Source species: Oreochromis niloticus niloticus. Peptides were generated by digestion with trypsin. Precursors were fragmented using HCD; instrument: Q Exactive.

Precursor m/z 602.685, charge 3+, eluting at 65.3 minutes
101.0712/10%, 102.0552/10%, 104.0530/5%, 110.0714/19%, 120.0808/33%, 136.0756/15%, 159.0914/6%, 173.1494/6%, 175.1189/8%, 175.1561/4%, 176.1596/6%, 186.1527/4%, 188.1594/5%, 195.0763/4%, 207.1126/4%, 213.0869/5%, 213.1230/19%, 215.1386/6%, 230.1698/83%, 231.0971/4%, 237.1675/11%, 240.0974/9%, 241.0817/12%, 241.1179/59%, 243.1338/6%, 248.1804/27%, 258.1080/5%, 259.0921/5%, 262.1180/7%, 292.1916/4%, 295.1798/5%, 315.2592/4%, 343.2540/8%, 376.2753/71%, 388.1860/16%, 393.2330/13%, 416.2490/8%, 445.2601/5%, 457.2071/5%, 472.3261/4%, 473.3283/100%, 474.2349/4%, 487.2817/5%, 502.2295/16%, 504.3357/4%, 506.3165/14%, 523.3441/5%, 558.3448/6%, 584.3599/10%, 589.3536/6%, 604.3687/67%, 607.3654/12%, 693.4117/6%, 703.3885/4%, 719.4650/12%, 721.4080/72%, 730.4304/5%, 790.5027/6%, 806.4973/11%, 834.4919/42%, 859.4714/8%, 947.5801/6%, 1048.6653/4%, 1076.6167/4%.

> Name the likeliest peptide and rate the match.
(tmt)-YITNIIEEQPK(tmt) (high)

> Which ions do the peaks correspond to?
y2 at 473.3283, intact tag at 230.1698, b4 at 721.4080, y1 at 376.2753, b5 at 834.4919, Y immonium at 136.0756, b2 at 506.3165, b1 at 393.2330, int(EE-H2O) at 241.0817, b3 at 607.3654, a5 at 806.4973, y2++ at 237.1675, E immonium at 102.0552, Q immonium at 101.0712, y3-NH3 at 584.3599, int(EQ-H2O) at 240.0974, y5 at 859.4714, b3-H2O at 589.3536, b6 at 947.5801, a4 at 693.4117, int(IE) at 243.1338, int(IT) at 215.1386, y4 at 730.4304, int(EE) at 259.0921, int(EQ) at 258.1080, b7 at 1076.6167, int(EE-CO) at 231.0971

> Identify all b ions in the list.
b1, b2, b3, b4, b5, b6 and b7.

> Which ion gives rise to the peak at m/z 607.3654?
The ion observed at m/z 607.3654 is b3. It represents the first 3 residues (YIT), charge 1+.